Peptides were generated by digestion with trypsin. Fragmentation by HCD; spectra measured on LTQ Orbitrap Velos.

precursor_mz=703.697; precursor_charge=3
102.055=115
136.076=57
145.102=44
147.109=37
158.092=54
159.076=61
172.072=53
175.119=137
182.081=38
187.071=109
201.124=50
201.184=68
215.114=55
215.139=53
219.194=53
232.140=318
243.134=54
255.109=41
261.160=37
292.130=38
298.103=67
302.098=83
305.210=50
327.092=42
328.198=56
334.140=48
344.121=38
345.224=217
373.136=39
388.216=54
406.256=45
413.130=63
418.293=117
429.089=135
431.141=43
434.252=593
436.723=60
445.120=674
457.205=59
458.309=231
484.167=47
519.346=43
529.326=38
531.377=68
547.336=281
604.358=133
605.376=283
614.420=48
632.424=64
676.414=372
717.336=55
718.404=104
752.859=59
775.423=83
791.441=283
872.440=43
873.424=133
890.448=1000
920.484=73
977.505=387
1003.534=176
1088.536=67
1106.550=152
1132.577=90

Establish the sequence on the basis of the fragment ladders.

The neutral mass calculated from the precursor m/z 703.697 and charge 3+ is 2108.069 Da.

The y-ion series, read from the C-terminus, with a start of 19.018 (water plus a proton):
y1 175.119: +156.101 = R
y2 232.140: +57.021 = G
y3 345.224: +113.084 = L/I
y4 458.309: +113.085 = L/I
y5 605.376: +147.067 = F
y6 676.414: +71.038 = A
y7 791.441: +115.027 = D
y8 920.484: +129.043 = E
y9 977.505: +57.021 = G
y10 1106.550: +129.045 = E
Step from the last y ion to MH+: 1002.53 = unidentified residues

b-ion series, N-terminus onward, starting at 1.007 (a proton):
b1 434.252: +433.245 = E with the terminal +304.21
b2 547.336: +113.084 = L/I
b3 604.358: +57.022 = G
b4 718.404: +114.046 = N
b5 775.423: +57.019 = G
b6 890.448: +115.025 = D
b7 1003.534: +113.086 = L/I
b8 1132.577: +129.043 = E

Answer: the peptide is [iTRAQ8plex]-ELGNGDIEGEDAFLLGR, with calculated mass 2108.069 Da. Telling L from I takes more than these masses.

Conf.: 0.99
Marked peaks:
| m/z | ion |
|---|---|
| 102.055 | Imm-E |
| 158.092 | y1-NH3 |
| 159.076 | int. EG-CO |
| 172.072 | int. GN |
| 175.119 | y1 |
| 187.071 | int. EG |
| 215.114 | y2-NH3 |
| 215.139 | int. IE-CO |
| 232.140 | y2 |
| 243.134 | int. IE |
| 261.160 | int. FL |
| 302.098 | int. GED |
| 305.210 | cleaved tag |
| 328.198 | y3-NH3 |
| 334.140 | int. DAF |
| 344.121 | int. GNGD |
| 345.224 | y3 |
| 373.136 | int. GEDA |
| 406.256 | a1 |
| 431.141 | int. EGED |
| 434.252 | b1 |
| 458.309 | y4 |
| 519.346 | a2 |
| 529.326 | b2-H2O |
| 547.336 | b2 |
| 604.358 | b3 |
| 605.376 | y5 |
| 676.414 | y6 |
| 718.404 | b4 |
| 775.423 | b5 |
| 791.441 | y7 |
| 872.440 | b6-H2O |
| 873.424 | b6-NH3 |
| 890.448 | b6 |
| 920.484 | y8 |
| 977.505 | y9 |
| 1003.534 | b7 |
| 1088.536 | y10-H2O |
| 1106.550 | y10 |
| 1132.577 | b8 |